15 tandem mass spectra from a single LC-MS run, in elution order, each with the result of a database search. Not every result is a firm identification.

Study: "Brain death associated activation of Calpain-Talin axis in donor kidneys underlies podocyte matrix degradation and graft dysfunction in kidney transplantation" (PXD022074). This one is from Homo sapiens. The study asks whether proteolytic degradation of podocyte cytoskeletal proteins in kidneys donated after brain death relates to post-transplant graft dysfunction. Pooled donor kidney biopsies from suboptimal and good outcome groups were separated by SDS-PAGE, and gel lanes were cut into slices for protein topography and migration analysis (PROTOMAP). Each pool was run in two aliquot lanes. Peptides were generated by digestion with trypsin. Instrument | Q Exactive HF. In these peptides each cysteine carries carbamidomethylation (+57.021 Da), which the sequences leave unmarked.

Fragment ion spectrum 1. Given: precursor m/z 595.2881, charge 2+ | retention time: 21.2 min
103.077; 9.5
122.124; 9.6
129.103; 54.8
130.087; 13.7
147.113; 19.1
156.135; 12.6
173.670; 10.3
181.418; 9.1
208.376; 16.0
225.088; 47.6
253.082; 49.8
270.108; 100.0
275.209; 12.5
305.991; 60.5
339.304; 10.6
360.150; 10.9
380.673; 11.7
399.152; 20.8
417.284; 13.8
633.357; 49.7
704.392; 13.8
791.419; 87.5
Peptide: [Gln->pyro-Glu]-QSAESVSKGGEK
Estimated probability: 90%
Calculated monoisotopic mass: 1188.5622 Da
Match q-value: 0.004
Order taken from the database: Q1-A3, V6-E11
Fragment assignments: 270.108 b3; 791.419 y8; 129.103 y1-H2O; 253.082 b3-NH3; 399.152 b4; 147.113 y1; 704.392 y7; 130.087 y1-NH3

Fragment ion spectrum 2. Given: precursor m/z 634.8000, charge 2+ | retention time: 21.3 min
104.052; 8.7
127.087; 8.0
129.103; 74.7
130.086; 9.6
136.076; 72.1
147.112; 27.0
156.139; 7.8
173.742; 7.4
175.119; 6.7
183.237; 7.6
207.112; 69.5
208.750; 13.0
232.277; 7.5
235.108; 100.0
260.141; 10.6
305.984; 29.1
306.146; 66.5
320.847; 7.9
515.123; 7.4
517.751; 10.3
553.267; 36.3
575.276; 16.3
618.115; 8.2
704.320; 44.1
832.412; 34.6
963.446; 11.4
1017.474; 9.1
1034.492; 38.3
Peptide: YAAMKEGNQEK
Estimated probability: 99%
Calculated monoisotopic mass: 1267.5867 Da
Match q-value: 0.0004
Order taken from the database: G7-E10
Fragment assignments: 235.108 b2; 129.103 y1-H2O; 136.076 imm Y; 207.112 a2; 306.146 b3; 704.320 y6; 1034.492 y9; 553.267 y10++; 832.412 y7; 147.112 y1; 575.276 y5; 963.446 y8; 260.141 int. MK; 517.751 y9++; 130.086 y1-NH3; 1017.474 y9-NH3; 104.052 imm M

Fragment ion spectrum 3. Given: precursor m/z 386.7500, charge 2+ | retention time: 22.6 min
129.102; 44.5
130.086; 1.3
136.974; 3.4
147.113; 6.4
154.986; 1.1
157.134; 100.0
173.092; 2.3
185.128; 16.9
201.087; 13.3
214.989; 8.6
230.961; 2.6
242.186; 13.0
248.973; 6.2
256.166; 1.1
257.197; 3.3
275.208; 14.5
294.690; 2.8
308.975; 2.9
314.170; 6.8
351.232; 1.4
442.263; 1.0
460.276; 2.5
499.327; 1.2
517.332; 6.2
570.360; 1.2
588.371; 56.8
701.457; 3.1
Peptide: AIAEIKK
Estimated probability: 95%
Calculated monoisotopic mass: 771.4854 Da
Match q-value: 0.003
Order taken from the database: E4-I5
Fragment assignments: 157.134 a2; 588.371 y5; 129.102 y1-H2O; 185.128 b2; 275.208 y2; 201.087 int. AE; 242.186 int. IK; 314.170 int. IAE; 147.113 y1; 517.332 y4; 257.197 y2-H2O; 701.457 y6; 294.690 y5++; 173.092 int. AE-CO; 351.232 y6++; 130.086 y1-NH3; 499.327 y4-H2O; 570.360 y5-H2O; 256.166 b3; 442.263 int. AEIK

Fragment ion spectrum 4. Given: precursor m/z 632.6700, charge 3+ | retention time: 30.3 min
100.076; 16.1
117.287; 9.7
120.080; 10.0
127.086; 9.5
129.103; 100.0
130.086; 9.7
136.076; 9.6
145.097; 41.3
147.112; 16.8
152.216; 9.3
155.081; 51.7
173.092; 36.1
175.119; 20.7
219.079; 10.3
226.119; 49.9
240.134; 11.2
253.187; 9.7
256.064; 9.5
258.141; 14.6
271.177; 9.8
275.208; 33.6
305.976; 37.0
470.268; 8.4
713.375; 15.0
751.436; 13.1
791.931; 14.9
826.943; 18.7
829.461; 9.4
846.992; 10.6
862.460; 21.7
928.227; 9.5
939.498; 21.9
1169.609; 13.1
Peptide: ATAAGVKQTESTSFLEKK
Estimated probability: 90%
Calculated monoisotopic mass: 1895.0000 Da
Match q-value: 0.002
Order taken from the database: A1-T2, A4-V6, K7-Q8, T9-E10, S11-T12, S13-E16
Fragment assignments: 129.103 y1-H2O; 155.081 b2-H2O; 226.119 b3-H2O; 145.097 a2; 173.092 b2; 275.208 y2; 939.498 y8; 862.460 y16++; 826.943 y15++; 147.112 y1; 713.375 y12++; 1169.609 y10; 751.436 y6; 120.080 imm F; 130.086 y1-NH3; 470.268 y8++

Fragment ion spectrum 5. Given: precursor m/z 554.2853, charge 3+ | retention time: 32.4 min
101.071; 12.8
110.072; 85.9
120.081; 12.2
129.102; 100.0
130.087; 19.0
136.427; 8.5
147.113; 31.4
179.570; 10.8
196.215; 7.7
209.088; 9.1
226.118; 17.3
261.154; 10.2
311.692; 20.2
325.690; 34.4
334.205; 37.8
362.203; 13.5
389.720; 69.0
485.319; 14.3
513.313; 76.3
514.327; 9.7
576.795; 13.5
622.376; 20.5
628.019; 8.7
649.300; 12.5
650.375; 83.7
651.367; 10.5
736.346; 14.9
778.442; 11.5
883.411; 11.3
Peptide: SRGVLHQFSGTETNK
Estimated probability: 99%
Calculated monoisotopic mass: 1659.8329 Da
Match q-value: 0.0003
Order taken from the database: S1-L5, S9-E12
Fragment assignments: 129.102 y1-H2O; 110.072 imm H; 650.375 b6; 513.313 b5; 389.720 b7++; 325.690 b6++; 147.113 y1; 622.376 a6; 130.087 y1-NH3; 736.346 y7; 485.319 a5; 576.795 b11-H2O++; 362.203 y3; 101.071 imm Q; 120.081 imm F; 778.442 b7; 883.411 y8; 261.154 y2

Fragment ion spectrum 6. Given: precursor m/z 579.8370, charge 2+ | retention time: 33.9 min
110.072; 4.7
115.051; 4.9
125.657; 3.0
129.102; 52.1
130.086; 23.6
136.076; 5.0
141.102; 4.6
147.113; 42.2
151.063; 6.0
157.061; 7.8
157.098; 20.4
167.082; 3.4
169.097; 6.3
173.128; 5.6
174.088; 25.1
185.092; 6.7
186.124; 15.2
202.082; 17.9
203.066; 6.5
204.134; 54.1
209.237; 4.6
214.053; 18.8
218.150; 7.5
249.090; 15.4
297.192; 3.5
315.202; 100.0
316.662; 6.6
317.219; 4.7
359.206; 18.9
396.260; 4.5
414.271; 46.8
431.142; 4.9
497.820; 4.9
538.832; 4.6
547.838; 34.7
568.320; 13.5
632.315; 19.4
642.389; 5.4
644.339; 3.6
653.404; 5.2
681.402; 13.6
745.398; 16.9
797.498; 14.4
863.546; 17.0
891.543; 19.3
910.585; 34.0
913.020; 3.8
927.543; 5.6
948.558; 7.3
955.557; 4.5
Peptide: TM[Oxidation]LNRIPLGK
Estimated probability: 98%
Calculated monoisotopic mass: 1157.6591 Da
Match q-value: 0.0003
Order taken from the database: T1-M2, N4-R5
Fragment assignments: 204.134 y2; 129.102 y1-H2O; 414.271 y4; 147.113 y1; 547.838 parent-CH4SO++; 910.585 y8; 130.086 y1-NH3; 632.315 b5; 891.543 b8-CH4SO; 745.398 b6; 249.090 b2; 186.124 y2-H2O; 797.498 y7; 681.402 b6-CH4SO; 568.320 b5-CH4SO; 948.558 b9-CH4SO; 185.092 b2-CH4SO; 316.662 b5++; 317.219 y3; 396.260 y4-H2O

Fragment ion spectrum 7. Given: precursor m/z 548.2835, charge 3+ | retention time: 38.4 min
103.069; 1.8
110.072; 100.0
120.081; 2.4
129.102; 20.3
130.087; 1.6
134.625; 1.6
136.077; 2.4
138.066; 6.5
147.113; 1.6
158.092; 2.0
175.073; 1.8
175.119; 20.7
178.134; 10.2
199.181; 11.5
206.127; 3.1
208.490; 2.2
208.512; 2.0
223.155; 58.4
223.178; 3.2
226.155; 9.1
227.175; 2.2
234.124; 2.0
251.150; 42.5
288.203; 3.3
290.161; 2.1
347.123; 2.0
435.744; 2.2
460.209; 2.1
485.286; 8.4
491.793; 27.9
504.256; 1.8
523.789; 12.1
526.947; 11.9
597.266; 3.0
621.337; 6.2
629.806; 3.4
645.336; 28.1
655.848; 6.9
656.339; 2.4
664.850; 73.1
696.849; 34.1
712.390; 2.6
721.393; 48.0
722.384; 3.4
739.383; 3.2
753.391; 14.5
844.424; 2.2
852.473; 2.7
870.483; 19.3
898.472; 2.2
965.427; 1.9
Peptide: HLSSGDLLRDNM[Oxidation]LR
Estimated probability: 90%
Calculated monoisotopic mass: 1641.8257 Da
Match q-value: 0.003
Order taken from the database: S3-D6, L7-M12
Fragment assignments: 110.072 imm H; 664.850 y12-CH4SO++; 223.155 a2; 721.393 y13-CH4SO++; 251.150 b2; 696.849 y12++; 491.793 y8-CH4SO++; 175.119 y1; 753.391 y13++; 523.789 y8++; 526.947 parent-CH4SO+++; 199.181 int. LL-CO; 485.286 y4-CH4SO; 288.203 y2; 597.266 b6; 227.175 int. LL; 347.123 int. SSGD; 158.092 y1-NH3; 175.073 int. SS

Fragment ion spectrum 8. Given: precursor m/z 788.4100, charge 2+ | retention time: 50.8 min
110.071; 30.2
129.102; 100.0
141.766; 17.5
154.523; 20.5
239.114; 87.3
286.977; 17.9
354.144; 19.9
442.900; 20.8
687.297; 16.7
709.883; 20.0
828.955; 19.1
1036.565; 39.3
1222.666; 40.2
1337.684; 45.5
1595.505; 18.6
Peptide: THDSVTVLLFNSSR
Estimated probability: 60%
Fragment assignments: 239.114 b2; 1337.684 y12; 1222.666 y11; 1036.565 y9; 110.071 imm H; 354.144 b3

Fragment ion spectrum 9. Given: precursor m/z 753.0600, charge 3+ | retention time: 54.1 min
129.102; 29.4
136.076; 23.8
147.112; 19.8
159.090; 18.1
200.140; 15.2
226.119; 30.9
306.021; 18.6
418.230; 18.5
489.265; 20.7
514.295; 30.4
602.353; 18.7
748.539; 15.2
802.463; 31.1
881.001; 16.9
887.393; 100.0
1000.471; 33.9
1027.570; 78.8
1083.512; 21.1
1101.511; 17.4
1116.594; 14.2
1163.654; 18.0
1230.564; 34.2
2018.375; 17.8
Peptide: VWSRNEDITEPQSILAAAEK
Estimated probability: 90%
Calculated monoisotopic mass: 2256.1386 Da
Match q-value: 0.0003
Order taken from the database: V1-D7, P11-Q12, S13-I14, A17-E19
Fragment assignments: 887.393 b7; 1027.570 y10; 1230.564 b10; 1000.471 b8; 802.463 y8; 226.119 int. PQ; 514.295 y10++; 129.102 y1-H2O; 1083.512 b9-H2O; 489.265 y5; 147.112 y1; 602.353 y6; 418.230 y4; 159.090 imm W; 1101.511 b9

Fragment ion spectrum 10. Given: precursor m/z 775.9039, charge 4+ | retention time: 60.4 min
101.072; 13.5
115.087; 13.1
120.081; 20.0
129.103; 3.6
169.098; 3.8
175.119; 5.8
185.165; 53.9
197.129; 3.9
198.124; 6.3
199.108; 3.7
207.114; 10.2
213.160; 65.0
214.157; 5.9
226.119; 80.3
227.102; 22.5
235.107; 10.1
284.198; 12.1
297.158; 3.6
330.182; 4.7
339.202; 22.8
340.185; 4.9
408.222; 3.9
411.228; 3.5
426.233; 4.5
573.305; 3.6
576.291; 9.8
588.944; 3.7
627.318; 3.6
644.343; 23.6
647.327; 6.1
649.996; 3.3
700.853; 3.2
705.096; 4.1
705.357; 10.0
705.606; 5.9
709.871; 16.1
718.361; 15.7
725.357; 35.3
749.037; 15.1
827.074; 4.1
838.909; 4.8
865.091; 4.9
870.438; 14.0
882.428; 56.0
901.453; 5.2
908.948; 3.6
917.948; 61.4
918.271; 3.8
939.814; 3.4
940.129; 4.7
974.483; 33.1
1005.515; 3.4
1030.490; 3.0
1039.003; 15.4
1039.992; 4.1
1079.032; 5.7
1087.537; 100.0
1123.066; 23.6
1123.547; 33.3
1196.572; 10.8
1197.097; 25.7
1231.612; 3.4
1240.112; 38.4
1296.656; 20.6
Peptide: VLAPQISFAPEIASEEERKGMVAAWSQR
Estimated probability: 99%
Calculated monoisotopic mass: 3099.5812 Da
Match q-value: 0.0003
Order taken from the database: V1-L2, P4-Q5, E17-V22, W25-Q27
Fragment assignments: 1087.537 y19++; 226.119 int. PQ; 213.160 b2; 917.948 y16++; 882.428 y15++; 185.165 a2; 1240.112 y22++; 725.357 y19+++; 974.483 y17++; 644.343 int. PQISFA; 1123.066 y20++; 339.202 int. PQI; 227.102 int. PE; 1296.656 y23++; 120.081 imm F; 709.871 y12++; 718.361 y6; 1039.003 y18++; 749.037 y20+++; 101.072 imm Q; 284.198 b3; 1196.572 y21++; 207.114 int. SF-CO; 235.107 int. SF; 576.291 y4; 198.124 int. PQ-CO; 647.327 y5; 175.119 y1; 1079.032 y19-NH3++; 340.185 int. PEI; 838.909 y14++; 426.233 int. PQIS; 827.074 y22+++; 169.098 int. AP; 199.108 int. PE-CO; 297.158 int. APQ; 908.948 y16-H2O++; 573.305 int. PQISF; 1231.612 y22-NH3++; 939.814 y25+++; 649.996 y17+++; 700.853 y12-H2O++; 1030.490 y18-NH3++

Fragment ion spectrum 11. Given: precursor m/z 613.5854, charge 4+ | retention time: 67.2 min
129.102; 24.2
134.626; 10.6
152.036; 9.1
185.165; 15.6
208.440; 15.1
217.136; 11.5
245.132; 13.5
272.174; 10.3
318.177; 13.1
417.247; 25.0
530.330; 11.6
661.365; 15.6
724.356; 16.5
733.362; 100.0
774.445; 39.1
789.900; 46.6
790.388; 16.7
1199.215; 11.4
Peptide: WLKELRDHADSNIVIMLVGNK
Estimated probability: 90%
Calculated monoisotopic mass: 2450.3104 Da
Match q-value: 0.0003
Order taken from the database: W1-N12, G19-K21
Fragment assignments: 733.362 b12++; 789.900 b13++; 774.445 y7; 417.247 y4; 129.102 y1-H2O; 724.356 b12-H2O++; 661.365 y6; 245.132 int. IM; 318.177 y3; 530.330 y5; 217.136 int. IM-CO; 272.174 a2

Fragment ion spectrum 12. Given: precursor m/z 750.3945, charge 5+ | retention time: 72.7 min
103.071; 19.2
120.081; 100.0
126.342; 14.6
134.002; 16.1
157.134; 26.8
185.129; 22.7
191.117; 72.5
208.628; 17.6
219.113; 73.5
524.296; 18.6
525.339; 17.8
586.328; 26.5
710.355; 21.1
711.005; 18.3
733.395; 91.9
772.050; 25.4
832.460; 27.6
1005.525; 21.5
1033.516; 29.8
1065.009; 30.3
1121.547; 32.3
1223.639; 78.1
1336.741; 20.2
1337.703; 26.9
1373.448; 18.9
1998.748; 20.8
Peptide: AFLTGPHISLADLVAITELM[Oxidation]HPVGAGCQVFEGRPK
Estimated probability: 60%
Fragment assignments: 120.081 imm F; 733.395 y6; 1223.639 b12; 219.113 b2; 191.117 a2; 1121.547 y20++; 1065.009 y19++; 832.460 y7; 157.134 int. LA-CO; 586.328 y5; 185.129 int. LA; 710.355 y19+++; 1336.741 b13

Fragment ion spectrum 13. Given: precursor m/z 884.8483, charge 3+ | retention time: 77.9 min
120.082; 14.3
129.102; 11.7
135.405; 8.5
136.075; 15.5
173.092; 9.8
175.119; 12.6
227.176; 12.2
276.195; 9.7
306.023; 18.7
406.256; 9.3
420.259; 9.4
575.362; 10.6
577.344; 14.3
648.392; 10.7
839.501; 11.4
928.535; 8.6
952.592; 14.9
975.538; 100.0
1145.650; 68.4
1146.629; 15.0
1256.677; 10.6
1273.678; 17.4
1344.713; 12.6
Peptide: GRLDGKVIILTAAAQGIGQAAALAFAR
Estimated probability: 90%
Calculated monoisotopic mass: 2651.5235 Da
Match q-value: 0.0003
Order taken from the database: G1-I8, L10-A13, G16-I17, G18-A21, L23-A26
Fragment assignments: 975.538 y10; 1145.650 y12; 1273.678 y13; 952.592 b9; 120.082 imm F; 577.344 y5; 175.119 y1; 1344.713 y14; 227.176 int. II; 839.501 b8; 648.392 y6; 575.362 b11-NH3++; 1256.677 y13-NH3; 173.092 int. TA; 420.259 b8++

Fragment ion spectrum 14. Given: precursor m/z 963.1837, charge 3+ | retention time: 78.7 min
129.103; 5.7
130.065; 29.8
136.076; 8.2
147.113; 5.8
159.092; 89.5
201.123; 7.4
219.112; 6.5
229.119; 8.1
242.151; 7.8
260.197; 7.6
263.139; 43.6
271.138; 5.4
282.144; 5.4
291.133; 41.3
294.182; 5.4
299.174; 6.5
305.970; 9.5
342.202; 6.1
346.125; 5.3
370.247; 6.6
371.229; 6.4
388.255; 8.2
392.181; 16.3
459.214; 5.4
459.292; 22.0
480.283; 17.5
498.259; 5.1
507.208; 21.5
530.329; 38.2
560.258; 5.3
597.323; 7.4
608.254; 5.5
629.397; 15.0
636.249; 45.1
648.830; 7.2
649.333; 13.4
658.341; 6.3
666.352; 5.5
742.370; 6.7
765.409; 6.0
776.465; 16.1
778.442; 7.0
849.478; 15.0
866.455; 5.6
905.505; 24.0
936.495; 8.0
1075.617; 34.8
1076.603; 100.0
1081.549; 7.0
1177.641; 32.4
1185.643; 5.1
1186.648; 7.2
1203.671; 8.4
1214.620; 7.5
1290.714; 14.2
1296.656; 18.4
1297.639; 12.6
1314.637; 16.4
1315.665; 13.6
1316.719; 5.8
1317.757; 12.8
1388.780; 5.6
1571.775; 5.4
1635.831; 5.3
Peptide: EVLVSHLASYNTWALQGIEFVAAQLK
Estimated probability: 99%
Calculated monoisotopic mass: 2886.5280 Da
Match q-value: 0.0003
Order taken from the database: E1-V2, V4-L7, S9-A14, G17-I18
Fragment assignments: 159.092 imm W; 530.329 y5; 1075.617 y10; 905.505 y8; 459.292 y4; 1296.656 b12-H2O; 776.465 y7; 629.397 y6; 849.478 b8; 649.333 b12-NH3++; 1297.639 b12-NH3; 1203.671 y11; 388.255 y3; 136.076 imm Y; 229.119 b2; 242.151 int. LQ; 260.197 y2; 201.123 a2; 648.830 b12-H2O++; 1186.648 y11-NH3; 1081.549 b10-H2O; 778.442 b7; 742.370 b13-NH3++; 370.247 y3-H2O; 371.229 y3-NH3; 342.202 b3; 147.113 y1; 129.103 y1-H2O; 1571.775 b14; 271.138 int. AAQ; 1185.643 y11-H2O

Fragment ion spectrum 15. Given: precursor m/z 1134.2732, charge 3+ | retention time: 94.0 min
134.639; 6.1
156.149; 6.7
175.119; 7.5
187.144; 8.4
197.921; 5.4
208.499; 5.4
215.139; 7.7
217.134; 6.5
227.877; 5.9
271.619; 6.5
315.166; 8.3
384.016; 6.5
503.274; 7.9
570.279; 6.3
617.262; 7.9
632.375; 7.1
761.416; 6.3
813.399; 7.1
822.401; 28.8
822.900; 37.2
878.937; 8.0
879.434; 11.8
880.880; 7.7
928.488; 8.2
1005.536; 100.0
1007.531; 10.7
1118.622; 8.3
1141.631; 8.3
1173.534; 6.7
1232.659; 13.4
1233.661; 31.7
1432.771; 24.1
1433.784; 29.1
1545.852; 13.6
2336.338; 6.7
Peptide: TLGQAEALDKICEVDLVISLNIPFETLKDR
Estimated probability: 90%
Calculated monoisotopic mass: 3399.7960 Da
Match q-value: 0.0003
Order taken from the database: T1-L2, G3-D15, S19-L20, P23-F24, T26-D29
Fragment assignments: 1005.536 y8; 822.900 b15++ isotope; 1433.784 y12 isotope; 822.401 b15++; 1432.771 y12; 1545.852 y13; 1232.659 y10; 879.434 b16++ isotope; 187.144 a2; 1118.622 y9; 315.166 int. SLN; 928.488 b17++; 878.937 b16++; 503.274 y8++; 215.139 b2; 175.119 y1; 632.375 y5; 813.399 b15-H2O++; 761.416 y6